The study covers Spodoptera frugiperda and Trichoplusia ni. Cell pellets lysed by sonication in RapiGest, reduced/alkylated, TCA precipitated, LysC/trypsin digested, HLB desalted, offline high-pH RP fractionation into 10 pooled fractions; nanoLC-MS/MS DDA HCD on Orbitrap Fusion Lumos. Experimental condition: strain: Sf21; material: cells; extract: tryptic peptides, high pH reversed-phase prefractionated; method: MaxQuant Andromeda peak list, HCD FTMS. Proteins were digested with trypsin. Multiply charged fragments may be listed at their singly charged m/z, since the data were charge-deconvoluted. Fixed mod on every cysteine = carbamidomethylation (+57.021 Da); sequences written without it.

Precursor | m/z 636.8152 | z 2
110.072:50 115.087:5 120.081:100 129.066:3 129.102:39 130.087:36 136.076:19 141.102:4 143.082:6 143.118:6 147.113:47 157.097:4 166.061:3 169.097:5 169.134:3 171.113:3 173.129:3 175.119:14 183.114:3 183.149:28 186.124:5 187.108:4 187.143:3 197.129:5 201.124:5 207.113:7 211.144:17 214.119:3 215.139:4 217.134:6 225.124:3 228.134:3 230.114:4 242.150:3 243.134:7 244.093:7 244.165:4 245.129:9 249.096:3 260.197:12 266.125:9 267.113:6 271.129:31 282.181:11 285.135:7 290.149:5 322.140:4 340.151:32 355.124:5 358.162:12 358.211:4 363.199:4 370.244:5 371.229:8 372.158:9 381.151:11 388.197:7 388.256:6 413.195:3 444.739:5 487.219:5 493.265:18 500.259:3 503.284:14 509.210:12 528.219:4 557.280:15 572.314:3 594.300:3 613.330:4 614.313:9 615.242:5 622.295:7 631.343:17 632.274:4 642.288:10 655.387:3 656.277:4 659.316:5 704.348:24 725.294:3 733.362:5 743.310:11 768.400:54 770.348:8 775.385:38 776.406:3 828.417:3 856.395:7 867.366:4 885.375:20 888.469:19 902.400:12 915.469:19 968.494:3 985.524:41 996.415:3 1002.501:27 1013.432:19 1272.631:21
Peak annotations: y1 (147.113), y2 (260.197), y3 (388.256), y4 (503.284), y5 (631.343), y6 (768.400), y7 (915.469), y8 (1002.501), b2 (271.129), b3 (358.162), b5 (642.288), b6 (770.348), b7 (885.375), b8 (1013.432), y1-H2O (129.102), y1-NH3 (130.087), y3-H2O (370.244), y3-NH3 (371.229), y5-H2O (613.330), y5-NH3 (614.313), b3-H2O (340.151), b4-H2O (487.219), b7-H2O (867.366), b8-NH3 (996.415), a2 (243.134), precursor (1272.631), internal IS-CO (173.129), internal IS-H2O (183.114), internal IS (201.124), internal QI (242.150), internal QD (244.093), internal HQ (266.125), internal FH (285.135), internal HQD (381.151), internal FHQ (413.195), internal HQDQ (509.210), internal FHQD (528.219), imm(H) (110.072), imm(F) (120.081)
Peptide matches:
#1 (+27.99)-EISFHQDQIK	0.85
Chemical formula: C56H85N15O19 | Monoisotopic mass: 1271.6146 Da | Mass error: +1.0 ppm | Explained intensity: 59% | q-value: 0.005 | Observed mass: 1271.616 Da | Order not shown by the fragments: E1-I2